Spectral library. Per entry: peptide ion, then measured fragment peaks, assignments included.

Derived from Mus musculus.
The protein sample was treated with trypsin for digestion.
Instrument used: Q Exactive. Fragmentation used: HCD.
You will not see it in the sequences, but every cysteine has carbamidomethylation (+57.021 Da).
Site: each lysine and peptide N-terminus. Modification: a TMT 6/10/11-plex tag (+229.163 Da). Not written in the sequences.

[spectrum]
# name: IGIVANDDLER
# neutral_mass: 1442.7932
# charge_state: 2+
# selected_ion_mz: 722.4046
112.087 ... 4 (Imm-R-NH3), 115.087 ... 3, 116.071 ... 8
154.061 ... 3, 157.108 ... 3 (y1-H2O), 158.092 ... 9 (y1-NH3)
173.150 ... 4, 175.119 ... 58 (y1), 175.156 ... 3
176.160 ... 6, 186.087 ... 2 (AN internal), 186.153 ... 5
188.160 ... 10, 201.124 ... 3 (DL-CO internal), 215.139 ... 3 (LE-CO internal)
226.118 ... 2, 229.119 ... 2 (DL internal), 229.166 ... 2
230.077 ... 3 (ND internal), 230.170 ... 100 (tag ion), 243.134 ... 3 (LE internal)
269.124 ... 6, 273.212 ... 4, 287.135 ... 5 (y2-NH3)
304.162 ... 3 (y2), 315.259 ... 24 (a1), 343.254 ... 20 (b1)
345.104 ... 3 (NDD internal), 345.197 ... 12, 376.276 ... 7
382.209 ... 4, 400.220 ... 3 (y3-NH3), 400.276 ... 31 (b2)
416.141 ... 3 (ANDD internal), 417.246 ... 46 (y3), 458.281 ... 2
485.365 ... 15 (a3), 489.360 ... 8, 513.360 ... 31 (b3)
515.247 ... 3 (y4-NH3), 532.273 ... 29 (y4), 536.307 ... 4
584.433 ... 3 (a4), 612.428 ... 23 (b4), 617.297 ... 2
630.330 ... 4, 647.300 ... 2 (y5), 649.391 ... 4
673.427 ... 3, 683.465 ... 8 (b5), 797.508 ... 3 (b6)
798.419 ... 3, 832.379 ... 6 (y7), 912.535 ... 8 (b7)
931.447 ... 7 (y8), 957.508 ... 4, 1010.538 ... 2 (b8-NH3)
1027.562 ... 15 (b8), 1101.553 ... 11 (y10), 1214.638 ... 3
1269.658 ... 4, 1285.675 ... 3, 1286.676 ... 10
1288.682 ... 11
Posterior probability: 99%